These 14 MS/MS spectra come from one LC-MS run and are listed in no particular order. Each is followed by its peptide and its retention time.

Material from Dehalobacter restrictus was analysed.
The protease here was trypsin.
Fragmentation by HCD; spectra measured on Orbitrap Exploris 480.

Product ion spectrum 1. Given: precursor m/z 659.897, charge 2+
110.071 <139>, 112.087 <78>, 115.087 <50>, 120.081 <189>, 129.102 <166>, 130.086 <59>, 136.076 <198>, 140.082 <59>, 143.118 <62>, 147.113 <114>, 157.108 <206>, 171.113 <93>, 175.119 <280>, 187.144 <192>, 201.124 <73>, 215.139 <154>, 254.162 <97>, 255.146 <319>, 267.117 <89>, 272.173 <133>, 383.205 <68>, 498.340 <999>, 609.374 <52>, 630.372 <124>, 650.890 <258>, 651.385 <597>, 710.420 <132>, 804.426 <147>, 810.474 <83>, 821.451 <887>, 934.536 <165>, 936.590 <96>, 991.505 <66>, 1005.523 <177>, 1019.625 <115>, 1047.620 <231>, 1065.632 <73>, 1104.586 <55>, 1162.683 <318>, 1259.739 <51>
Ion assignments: y1 175.12; y2 272.17; y4 498.34; y6 710.42; y8 936.59; y9 1065.63; y10 1162.68; b2 254.16; b3 383.21; b5 609.37; b7 821.45; b8 934.54; b9 1047.62; y1-H2O 157.11; y2-NH3 255.15; b7-NH3 804.43; a9 1019.63; p-H2O++ 650.89; p-NH3++ 651.39; imm R-NH3 112.09
Candidate peptides:
1. RPEIIPDLLPR 0.99
Eluted at 62.5 min

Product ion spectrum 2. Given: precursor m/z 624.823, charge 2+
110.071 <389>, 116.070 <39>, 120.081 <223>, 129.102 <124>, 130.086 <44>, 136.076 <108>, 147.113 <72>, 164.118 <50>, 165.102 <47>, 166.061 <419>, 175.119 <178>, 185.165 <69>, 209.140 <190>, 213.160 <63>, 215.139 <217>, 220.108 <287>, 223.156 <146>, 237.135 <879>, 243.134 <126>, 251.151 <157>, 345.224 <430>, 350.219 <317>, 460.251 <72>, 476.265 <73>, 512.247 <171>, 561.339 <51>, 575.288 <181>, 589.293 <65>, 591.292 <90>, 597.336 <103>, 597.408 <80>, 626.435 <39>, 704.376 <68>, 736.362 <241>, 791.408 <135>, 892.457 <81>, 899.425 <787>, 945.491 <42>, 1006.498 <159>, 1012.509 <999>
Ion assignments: y1 175.12; y3 345.22; y4 460.25; y5 589.29; y6 736.36; y7 899.43; y8 1012.51; y9++ 575.29; b2 237.14; b3 350.22; a2 209.14; int. HL-CO 223.16; int. HL 251.15; imm H 110.07; imm F 120.08; imm Y 136.08
Candidate peptides:
1. VHLYFEDGLR 0.99
Probably mixed in: LENTSLDMLGR, 2+, precursor 624.82. Ions: b2 243.13; y4 476.27; y5 591.29; y6 704.38; y7 791.41; y8 892.46; y9 1006.50
Eluted at 57.2 min

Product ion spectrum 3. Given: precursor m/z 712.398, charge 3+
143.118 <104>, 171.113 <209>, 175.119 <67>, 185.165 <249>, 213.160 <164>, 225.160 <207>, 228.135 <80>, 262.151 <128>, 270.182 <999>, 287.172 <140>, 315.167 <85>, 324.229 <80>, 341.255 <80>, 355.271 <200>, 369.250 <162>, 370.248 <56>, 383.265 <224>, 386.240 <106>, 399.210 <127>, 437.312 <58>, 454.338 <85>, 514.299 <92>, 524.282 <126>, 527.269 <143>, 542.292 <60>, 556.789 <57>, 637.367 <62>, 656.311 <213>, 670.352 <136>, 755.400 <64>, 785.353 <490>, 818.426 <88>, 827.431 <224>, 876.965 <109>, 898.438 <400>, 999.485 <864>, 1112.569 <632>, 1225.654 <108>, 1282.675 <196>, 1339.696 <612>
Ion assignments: y1 175.12; y2 262.15; y3 399.21; y4 527.27; y5 656.31; y6 785.35; y7 898.44; y8 999.49; y9 1112.57; y9++ 556.79; y10 1225.65; y11 1282.68; y12 1339.70; y12++ 670.35; y14++ 755.40; y16++ 827.43; y17++ 876.97; b2 171.11; b3 270.18; b4 383.27; y16-H2O++ 818.43; a2 143.12; a4 355.27; int. VL-CO 185.17; int. VL 213.16; int. GIG 228.14; int. GSGI 315.17; int. GVLV 369.25
Candidate peptides:
1. LGVLVGSGIGGLLTIEEQHSR 0.99
Eluted at 70.8 min

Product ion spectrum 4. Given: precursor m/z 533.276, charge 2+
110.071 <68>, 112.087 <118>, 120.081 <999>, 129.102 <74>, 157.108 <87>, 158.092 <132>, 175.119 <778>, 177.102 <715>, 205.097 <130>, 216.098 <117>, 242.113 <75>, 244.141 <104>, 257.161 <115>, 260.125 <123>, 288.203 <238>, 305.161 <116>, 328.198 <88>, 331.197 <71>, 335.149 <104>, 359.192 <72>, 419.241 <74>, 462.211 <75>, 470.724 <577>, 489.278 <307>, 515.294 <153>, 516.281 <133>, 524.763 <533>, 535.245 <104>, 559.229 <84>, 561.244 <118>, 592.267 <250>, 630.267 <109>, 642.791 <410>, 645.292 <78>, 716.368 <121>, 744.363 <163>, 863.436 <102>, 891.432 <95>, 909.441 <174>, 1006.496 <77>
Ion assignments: y1 175.12; y8 909.44; b6 645.29; b7 744.36; b8 891.43; y1-H2O 157.11; y1-NH3 158.09; y2-NH3 305.16; a7 716.37; a8 863.44; p-NH3++ 524.76; imm R-NH3 112.09; imm F 120.08
Candidate peptides:
1. RGENTSVFR 0.99
Eluted at 36.8 min

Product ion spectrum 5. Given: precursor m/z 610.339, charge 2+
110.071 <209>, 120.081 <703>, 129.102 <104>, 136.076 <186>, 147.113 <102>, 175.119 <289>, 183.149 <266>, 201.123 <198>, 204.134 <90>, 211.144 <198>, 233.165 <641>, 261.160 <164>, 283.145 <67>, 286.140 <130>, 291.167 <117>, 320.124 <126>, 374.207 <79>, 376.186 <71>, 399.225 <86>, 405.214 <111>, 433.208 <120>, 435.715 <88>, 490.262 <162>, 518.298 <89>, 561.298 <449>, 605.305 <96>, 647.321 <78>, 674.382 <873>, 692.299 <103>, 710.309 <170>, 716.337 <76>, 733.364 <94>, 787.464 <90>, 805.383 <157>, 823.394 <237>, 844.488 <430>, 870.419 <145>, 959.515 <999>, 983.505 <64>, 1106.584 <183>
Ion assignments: y1 175.12; y4 490.26; y5 561.30; y6 674.38; y7 787.46; y8 844.49; y9 959.52; y10 1106.58; b2 261.16; b3 376.19; b4 433.21; a2 233.17; a4 405.21; int. SI 201.12; int. DGI 286.14; int. FDG 320.12; int. DGIL 399.23; imm F 120.08
Candidate peptides:
1. LFDGILASIDR 0.99
Probably mixed in: AELDHGSLIPLYFLHQAGWSGK, 4+, precursor 610.57. Ions: y1 147.11; y2 204.13; y3 291.17; y6 605.31; b7 710.31; y7 733.36; b8 823.39; y8 870.42; y9 983.51
Eluted at 71.1 min

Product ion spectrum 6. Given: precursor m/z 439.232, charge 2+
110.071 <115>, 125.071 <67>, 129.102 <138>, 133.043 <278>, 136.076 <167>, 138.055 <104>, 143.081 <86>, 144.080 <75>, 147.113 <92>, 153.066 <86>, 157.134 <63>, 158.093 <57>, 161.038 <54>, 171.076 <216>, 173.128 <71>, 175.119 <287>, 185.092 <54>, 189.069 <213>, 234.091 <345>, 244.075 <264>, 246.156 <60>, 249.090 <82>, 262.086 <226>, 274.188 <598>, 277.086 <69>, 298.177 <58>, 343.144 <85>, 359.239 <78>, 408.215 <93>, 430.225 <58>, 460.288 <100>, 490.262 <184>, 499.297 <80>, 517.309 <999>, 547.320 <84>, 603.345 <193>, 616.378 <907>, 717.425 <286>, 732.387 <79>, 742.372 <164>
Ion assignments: y1 175.12; y2 246.16; y3 359.24; y4 460.29; y5 517.31; y6 616.38; y7 717.43; b2 262.09; y1-NH3 158.09; y5-H2O 499.30; b2-H2O 244.08; b3-H2O 343.14; a1 133.04; a2 234.09; p-H2O++ 430.23
Candidate peptides:
1. C[Carbamidomethyl]TVGTLAR 0.99
Eluted at 40.3 min

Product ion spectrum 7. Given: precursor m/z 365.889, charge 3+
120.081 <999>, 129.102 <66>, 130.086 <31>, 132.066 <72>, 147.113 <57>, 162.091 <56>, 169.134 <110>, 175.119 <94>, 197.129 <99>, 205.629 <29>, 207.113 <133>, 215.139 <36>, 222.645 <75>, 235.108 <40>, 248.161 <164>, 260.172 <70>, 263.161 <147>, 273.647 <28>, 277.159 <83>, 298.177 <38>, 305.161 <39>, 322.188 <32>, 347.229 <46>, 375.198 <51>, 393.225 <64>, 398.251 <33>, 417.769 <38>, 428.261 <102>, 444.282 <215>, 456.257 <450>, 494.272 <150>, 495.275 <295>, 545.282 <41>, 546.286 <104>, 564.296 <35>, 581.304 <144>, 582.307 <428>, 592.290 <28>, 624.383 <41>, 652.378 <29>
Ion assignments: y1 147.11; y2 248.16; y3 347.23; y4 444.28; y4++ 222.65; b4 456.26; b5++ 277.16; b6 652.38; y1-H2O 129.10; y1-NH3 130.09; a4 428.26; a6 624.38; int. PVT 298.18
Candidate peptides:
1. ERGIPVPVTK 0.99
Eluted at 46.8 min

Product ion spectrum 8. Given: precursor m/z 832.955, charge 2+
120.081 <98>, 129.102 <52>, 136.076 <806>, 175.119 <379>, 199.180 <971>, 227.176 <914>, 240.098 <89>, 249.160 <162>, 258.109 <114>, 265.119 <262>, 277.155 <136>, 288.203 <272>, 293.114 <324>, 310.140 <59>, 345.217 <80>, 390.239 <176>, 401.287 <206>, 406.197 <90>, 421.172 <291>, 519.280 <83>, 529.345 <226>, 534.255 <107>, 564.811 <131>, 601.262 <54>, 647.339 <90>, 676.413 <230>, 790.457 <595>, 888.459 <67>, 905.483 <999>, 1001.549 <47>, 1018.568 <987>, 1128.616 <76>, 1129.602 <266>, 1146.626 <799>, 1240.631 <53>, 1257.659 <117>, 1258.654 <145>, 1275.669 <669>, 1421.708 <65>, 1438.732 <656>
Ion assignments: y1 175.12; y2 288.20; y3 401.29; y4 529.35; y5 676.41; y6 790.46; y7 905.48; y8 1018.57; y9 1146.63; y10 1275.67; y11 1438.73; b2 227.18; b3 390.24; b4 519.28; b5 647.34; y7-NH3 888.46; y8-NH3 1001.55; y9-H2O 1128.62; y9-NH3 1129.60; y9-H2O++ 564.81; y10-H2O 1257.66; y11-NH3 1421.71; a2 199.18; int. EQ-H2O 240.10; int. LY-CO 249.16; int. EQ 258.11; int. YE-CO 265.12; int. LY 277.16; int. YE 293.11; int. LYE 406.20; int. YEQ 421.17; int. LYEQ 534.26; imm F 120.08; imm Y 136.08; y10-H2O 13C 1258.65
Candidate peptides:
1. ILYEQLDNFQILR 0.99
Eluted at 70.6 min

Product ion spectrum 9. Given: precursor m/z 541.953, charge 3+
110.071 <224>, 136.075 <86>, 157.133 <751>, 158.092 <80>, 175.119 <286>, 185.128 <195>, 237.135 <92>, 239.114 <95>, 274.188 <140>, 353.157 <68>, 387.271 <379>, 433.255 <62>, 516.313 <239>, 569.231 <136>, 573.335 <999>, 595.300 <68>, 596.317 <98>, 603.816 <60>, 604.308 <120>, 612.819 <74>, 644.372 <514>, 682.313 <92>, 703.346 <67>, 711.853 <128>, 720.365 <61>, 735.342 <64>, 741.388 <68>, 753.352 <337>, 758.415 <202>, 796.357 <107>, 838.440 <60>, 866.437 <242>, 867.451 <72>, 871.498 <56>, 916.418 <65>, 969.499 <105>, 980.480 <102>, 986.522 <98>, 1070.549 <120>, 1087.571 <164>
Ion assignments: y1 175.12; y2 274.19; y3 387.27; y4 516.31; y5 573.34; y6 644.37; y7 758.42; y8 871.50; y9 986.52; y10 1087.57; y11++ 612.82; y13++ 720.37; b2 185.13; b7 753.35; b8 866.44; b9 980.48; y1-NH3 158.09; y7-NH3 741.39; y9-NH3 969.50; y10-NH3 1070.55; y11-H2O++ 603.82; y11-NH3++ 604.31; y13-NH3++ 711.85; b7-H2O 735.34; a2 157.13; a8 838.44; int. TH 239.11; int. NTH 353.16; imm H 110.07
Candidate peptides:
1. ALNTHTDLNAGELVR 0.99
Eluted at 52.3 min

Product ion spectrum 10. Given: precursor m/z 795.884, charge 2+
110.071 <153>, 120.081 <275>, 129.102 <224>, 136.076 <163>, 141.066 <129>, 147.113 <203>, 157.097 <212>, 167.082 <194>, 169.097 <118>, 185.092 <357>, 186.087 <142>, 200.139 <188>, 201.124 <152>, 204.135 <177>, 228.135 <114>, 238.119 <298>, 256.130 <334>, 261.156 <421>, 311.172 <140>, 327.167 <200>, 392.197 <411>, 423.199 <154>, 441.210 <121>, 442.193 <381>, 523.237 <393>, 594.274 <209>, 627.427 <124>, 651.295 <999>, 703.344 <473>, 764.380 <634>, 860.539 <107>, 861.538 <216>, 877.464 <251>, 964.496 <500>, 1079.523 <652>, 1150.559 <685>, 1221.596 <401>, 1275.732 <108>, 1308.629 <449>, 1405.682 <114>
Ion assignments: y1 147.11; y2 204.14; y3 261.16; y4 392.20; y5 523.24; y6 594.27; y7 651.30; y8 764.38; y9 877.46; y10 964.50; y11 1079.52; y12 1150.56; y13 1221.60; y14 1308.63; y15 1405.68; y15++ 703.34; b3 186.09; b6 441.21; y1-H2O 129.10; b6-H2O 423.20; int. PS-CO 157.10; int. PS-H2O 167.08; int. AP 169.10; int. PS 185.09; int. SL 201.12; int. APS-H2O 238.12; int. APS 256.13; int. APSA 327.17; int. PSAAD 442.19
Candidate peptides:
1. GGAPSAADSLLGAMMGGK 0.99
Eluted at 69.8 min

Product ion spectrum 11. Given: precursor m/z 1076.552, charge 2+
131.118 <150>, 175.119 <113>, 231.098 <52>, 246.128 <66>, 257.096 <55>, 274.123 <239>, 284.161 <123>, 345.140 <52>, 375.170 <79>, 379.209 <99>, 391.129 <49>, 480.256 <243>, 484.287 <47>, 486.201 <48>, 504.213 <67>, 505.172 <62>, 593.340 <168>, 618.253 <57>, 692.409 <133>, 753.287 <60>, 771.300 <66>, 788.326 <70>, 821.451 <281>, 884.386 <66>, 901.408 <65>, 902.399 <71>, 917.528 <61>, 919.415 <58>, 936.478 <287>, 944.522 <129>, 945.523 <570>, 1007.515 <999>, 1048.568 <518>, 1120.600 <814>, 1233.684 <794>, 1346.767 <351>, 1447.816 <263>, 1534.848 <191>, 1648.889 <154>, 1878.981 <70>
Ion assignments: y1 175.12; y3 379.21; y4 480.26; y5 593.34; y6 692.41; y7 821.45; y8 936.48; y9 1007.52; y10 1120.60; y11 1233.68; y12 1346.77; y13 1447.82; y14 1534.85; y15 1648.89; y17 1878.98; b2 274.12; b3 375.17; b4 504.21; b5 618.25; b8 919.42; b4-H2O 486.20; b7-H2O 788.33; b8-H2O 901.41; b8-NH3 902.40; a2 246.13; int. TE 231.10; int. TEN 345.14; int. C[Carbamidomethyl]TE 391.13; int. C[Carbamidomethyl]TEN 505.17
Candidate peptides:
1. LC[Carbamidomethyl]TENSTLLIADEVITGFR 0.99
Eluted at 76.0 min

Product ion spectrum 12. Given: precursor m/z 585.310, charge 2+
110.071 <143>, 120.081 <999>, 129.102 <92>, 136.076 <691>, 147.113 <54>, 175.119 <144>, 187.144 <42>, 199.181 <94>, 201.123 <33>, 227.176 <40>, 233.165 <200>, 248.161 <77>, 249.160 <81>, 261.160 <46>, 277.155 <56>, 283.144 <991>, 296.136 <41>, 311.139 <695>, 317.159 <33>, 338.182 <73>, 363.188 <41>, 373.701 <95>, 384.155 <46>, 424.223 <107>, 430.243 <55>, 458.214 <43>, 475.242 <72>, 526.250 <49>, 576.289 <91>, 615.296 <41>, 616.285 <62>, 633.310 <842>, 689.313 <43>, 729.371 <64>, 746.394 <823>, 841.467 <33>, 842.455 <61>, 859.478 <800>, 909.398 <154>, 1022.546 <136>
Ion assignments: y1 175.12; y2 338.18; y3 475.24; y4 576.29; y5 633.31; y5++ 317.16; y6 746.39; y6++ 373.70; y7 859.48; y7++ 430.24; y8 1022.55; b2 311.14; b3 424.22; y3-NH3 458.21; y5-H2O 615.30; y5-NH3 616.29; y6-NH3 729.37; y7-H2O 841.47; y7-NH3 842.46; a2 283.14; int. LL-CO 199.18; int. LL 227.18; int. YL-CO 249.16; int. YL 277.16; int. GTH 296.14; imm H 110.07; imm F 120.08; imm Y 136.08
Candidate peptides:
1. FYLLGTHYR 0.99
Eluted at 56.4 min

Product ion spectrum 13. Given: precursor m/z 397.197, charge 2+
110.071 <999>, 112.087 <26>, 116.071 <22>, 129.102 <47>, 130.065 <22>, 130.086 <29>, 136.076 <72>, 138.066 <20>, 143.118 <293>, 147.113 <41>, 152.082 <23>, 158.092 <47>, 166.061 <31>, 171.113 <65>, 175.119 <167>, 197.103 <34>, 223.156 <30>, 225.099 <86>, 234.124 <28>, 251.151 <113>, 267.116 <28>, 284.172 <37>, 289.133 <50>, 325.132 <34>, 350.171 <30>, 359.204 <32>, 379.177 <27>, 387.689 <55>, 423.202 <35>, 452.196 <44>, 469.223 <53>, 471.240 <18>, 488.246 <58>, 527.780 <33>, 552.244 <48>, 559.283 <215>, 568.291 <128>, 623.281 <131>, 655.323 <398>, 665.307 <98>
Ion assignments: y1 175.12; y3 423.20; y4 552.24; y5 623.28; b2 171.11; y1-NH3 158.09; y3-CH4SO 359.20; y4-CH4SO 488.25; y5-CH4SO 559.28; a2 143.12; imm R-NH3 112.09
Candidate peptides:
1. GLAEM[Oxidation]TR 0.99
Eluted at 32.0 min

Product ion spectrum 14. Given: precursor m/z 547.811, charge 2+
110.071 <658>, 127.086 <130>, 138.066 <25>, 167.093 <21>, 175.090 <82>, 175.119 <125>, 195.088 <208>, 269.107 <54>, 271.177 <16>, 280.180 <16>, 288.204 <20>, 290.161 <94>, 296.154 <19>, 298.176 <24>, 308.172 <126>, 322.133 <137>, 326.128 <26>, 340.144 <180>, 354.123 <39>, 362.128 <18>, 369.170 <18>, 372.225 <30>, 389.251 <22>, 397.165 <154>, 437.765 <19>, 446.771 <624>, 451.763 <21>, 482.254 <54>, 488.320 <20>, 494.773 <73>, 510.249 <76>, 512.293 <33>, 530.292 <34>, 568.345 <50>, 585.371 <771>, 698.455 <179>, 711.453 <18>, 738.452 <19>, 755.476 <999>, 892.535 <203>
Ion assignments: y1 175.12; y2 288.20; y3 389.25; y4 488.32; y5 585.37; y6 698.46; y7 755.48; y8 892.54; y8++ 446.77; y9++ 512.29; b3 340.14; b4 397.17; b5 510.25; y2-NH3 271.18; y3-NH3 372.23; y5-NH3 568.35; y7-NH3 738.45; y8-H2O++ 437.77; b3-H2O 322.13; a2 175.09; a4 369.17; a5 482.25; int. HG-CO 167.09; int. HG 195.09; int. MH 269.11; int. PVT 298.18; int. HGL 308.17; int. MHG 326.13; imm H 110.07
Candidate peptides:
1. AMHGLPVTIR 0.99
Eluted at 52.5 min